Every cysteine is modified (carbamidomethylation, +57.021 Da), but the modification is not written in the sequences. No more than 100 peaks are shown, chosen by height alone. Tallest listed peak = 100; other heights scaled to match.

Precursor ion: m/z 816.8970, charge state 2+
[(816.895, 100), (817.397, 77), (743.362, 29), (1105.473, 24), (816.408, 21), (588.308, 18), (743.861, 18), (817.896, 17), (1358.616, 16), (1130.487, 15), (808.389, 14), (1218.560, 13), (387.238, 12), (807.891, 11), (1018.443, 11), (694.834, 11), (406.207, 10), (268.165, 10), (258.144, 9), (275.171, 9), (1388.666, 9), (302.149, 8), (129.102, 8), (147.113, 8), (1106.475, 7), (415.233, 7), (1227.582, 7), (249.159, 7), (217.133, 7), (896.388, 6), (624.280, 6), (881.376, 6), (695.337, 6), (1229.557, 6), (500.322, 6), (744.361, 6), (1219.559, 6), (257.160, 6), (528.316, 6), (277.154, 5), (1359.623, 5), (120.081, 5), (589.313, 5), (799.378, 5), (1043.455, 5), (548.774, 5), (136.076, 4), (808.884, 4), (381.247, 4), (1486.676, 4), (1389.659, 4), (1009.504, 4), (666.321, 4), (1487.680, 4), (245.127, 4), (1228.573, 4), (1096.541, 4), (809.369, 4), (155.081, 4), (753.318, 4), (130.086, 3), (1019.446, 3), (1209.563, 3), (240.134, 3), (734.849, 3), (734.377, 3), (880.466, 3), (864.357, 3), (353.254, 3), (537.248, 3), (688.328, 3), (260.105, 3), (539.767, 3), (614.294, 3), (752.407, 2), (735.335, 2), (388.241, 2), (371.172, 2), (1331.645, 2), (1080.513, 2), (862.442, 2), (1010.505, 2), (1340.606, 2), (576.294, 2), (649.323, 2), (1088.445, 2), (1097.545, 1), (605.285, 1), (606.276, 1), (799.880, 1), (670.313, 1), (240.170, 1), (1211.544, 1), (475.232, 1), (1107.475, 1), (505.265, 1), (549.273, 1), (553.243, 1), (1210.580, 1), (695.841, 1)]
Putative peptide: FPGLLSHQESMMQK
Conf.: 0.99
Modified residues: none | Precursor error: -0.3 ppm | Matched intensity: 82% | Bonds covered: 13 of 13 | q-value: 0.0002 | Observed mass: 1631.779 Da
What each peak is: 147.113 y1, 275.171 y2, 406.207 y3, 537.248 y4, 624.280 y5, 753.318 y6, 881.376 y7, 1018.443 y8, 1105.473 y9, 553.243 y9++, 1218.560 y10, 1331.645 y11, 666.321 y11++, 1388.666 y12, 694.834 y12++, 743.362 y13++, 245.127 b2, 302.149 b3, 415.233 b4, 528.316 b5, 752.407 b7, 880.466 b8, 1009.504 b9, 505.265 b9++, 1096.541 b10, 548.774 b10++, 1227.582 b11, 614.294 b11++, 1358.616 b12, 1486.676 b13, 129.102 y1-H2O, 130.086 y1-NH3, 257.160 y2-H2O, 258.144 y2-NH3, 606.276 y5-H2O, 864.357 y7-NH3, 1088.445 y9-NH3, 539.767 b10-H2O++, 1209.563 b11-H2O, 605.285 b11-H2O++, 1340.606 b12-H2O, 735.335 b13-NH3++, 217.133 a2, 387.238 a4, 500.322 a5, 807.891 parent-H2O++, 808.389 parent-NH3++, 816.895 parent++, 155.081 internal-PG, 260.105 internal-MQ, 268.165 internal-PGL, 381.247 internal-PGLL, 120.081 immonium F, 388.241 a4 isotope, 549.273 b10++ isotope, 695.337 y12++ isotope, 695.841 y12++ 2nd isotope, 743.861 y13++ isotope, 744.361 y13++ 2nd isotope, 808.884 parent-NH3++ isotope, 817.397 parent++ isotope, 817.896 parent++ 2nd isotope, 1010.505 b9 isotope, 1019.446 y8 isotope, 1097.545 b10 isotope, 1106.475 y9 isotope, 1107.475 y9 2nd isotope, 1219.559 y10 isotope, 1359.623 b12 isotope, 1389.659 y12 isotope, 1487.680 b13 isotope

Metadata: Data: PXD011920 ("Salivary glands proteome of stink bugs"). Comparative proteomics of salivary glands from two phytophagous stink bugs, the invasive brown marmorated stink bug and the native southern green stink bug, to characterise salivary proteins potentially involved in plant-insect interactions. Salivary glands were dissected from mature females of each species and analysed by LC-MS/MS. The sample: material: salivary glands (mature females); extract: soluble protein, trypsin digest. Proteins were digested with trypsin. The instrument used was Q Exactive Plus.